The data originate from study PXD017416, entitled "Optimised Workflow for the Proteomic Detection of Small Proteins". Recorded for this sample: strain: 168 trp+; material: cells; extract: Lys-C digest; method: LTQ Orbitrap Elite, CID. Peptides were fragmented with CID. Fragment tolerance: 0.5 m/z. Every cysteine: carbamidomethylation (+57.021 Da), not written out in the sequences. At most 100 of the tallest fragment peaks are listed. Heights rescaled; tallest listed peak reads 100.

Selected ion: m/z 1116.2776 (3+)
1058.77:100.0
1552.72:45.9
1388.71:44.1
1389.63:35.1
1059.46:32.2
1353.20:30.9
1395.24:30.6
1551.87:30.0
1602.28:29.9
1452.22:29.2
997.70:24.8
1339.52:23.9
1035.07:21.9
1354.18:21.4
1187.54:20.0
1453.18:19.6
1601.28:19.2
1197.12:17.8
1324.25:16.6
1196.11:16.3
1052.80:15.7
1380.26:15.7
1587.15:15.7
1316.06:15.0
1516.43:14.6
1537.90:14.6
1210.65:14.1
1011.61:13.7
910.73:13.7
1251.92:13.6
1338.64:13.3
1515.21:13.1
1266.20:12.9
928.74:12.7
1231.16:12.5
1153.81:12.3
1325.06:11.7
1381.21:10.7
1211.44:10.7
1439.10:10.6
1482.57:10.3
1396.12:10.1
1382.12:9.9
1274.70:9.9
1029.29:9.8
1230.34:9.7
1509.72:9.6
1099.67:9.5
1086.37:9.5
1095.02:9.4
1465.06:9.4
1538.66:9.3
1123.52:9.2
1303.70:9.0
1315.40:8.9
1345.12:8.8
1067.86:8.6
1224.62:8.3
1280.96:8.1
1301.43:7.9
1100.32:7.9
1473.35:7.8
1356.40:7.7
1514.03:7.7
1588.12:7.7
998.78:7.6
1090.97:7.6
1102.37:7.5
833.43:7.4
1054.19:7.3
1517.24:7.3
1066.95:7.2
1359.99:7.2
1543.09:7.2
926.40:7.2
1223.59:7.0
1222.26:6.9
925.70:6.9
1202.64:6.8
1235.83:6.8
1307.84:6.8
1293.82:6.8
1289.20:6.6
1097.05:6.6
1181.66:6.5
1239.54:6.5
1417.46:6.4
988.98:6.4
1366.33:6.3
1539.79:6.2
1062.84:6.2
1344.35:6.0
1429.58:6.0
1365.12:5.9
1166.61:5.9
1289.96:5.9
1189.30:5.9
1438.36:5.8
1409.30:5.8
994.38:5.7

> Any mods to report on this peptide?
No, none.

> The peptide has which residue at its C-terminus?
K, that is, lysine.

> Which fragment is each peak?
1324.25 y27^2, 1353.20 y28^2 +G, 1388.71 y29^2 +A, 1587.15 y33^2, 1224.62 b14, 1509.72 b16 +RE, 997.70 b21^2, 1153.81 b24^2 +IQA, 1395.24 b30^2

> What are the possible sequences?
SSPNSVAGALAGVLRERGAAEIQAIGAGALNQAVK
Match probability: 0.99